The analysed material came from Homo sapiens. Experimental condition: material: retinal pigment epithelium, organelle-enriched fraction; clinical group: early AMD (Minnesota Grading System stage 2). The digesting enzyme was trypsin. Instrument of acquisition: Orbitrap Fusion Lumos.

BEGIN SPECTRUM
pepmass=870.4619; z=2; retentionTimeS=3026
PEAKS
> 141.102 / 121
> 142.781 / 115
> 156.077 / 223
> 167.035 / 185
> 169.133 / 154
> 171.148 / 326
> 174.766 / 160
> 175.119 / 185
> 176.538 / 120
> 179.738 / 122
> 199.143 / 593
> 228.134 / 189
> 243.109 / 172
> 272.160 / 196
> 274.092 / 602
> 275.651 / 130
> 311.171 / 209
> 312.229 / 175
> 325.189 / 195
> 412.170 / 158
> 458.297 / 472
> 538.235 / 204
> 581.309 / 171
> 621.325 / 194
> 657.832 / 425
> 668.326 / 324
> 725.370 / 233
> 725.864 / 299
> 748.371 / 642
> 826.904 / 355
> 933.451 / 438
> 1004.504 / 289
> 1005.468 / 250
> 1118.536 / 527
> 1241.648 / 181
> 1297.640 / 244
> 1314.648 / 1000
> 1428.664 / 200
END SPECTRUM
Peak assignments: 156.077 is y1, 243.109 is y2, 538.235 is y5, 748.371 is y7, 933.451 is y9, 1004.504 is y10, 1118.536 is y11, 1314.648 is y13, 657.832 is y13++, 199.143 is b2, 312.229 is b3, 1297.640 is y13-NH3, 171.148 is a2, 228.134 is int LN, 311.171 is int NPV, 325.189 is int LNP
Peptide candidates:
  VVLNPVNAGQPLHASSH, probability 0.99
Elemental formula: C76H122N24O23
Precursor mass error: -1.3 ppm
Explained intensity: 54%
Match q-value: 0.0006
Organism: Homo sapiens
Precursor neutral mass: 1738.909 Da
Order not shown by the fragments: P5-V6, G9-Q10, P11-L12, H13-S15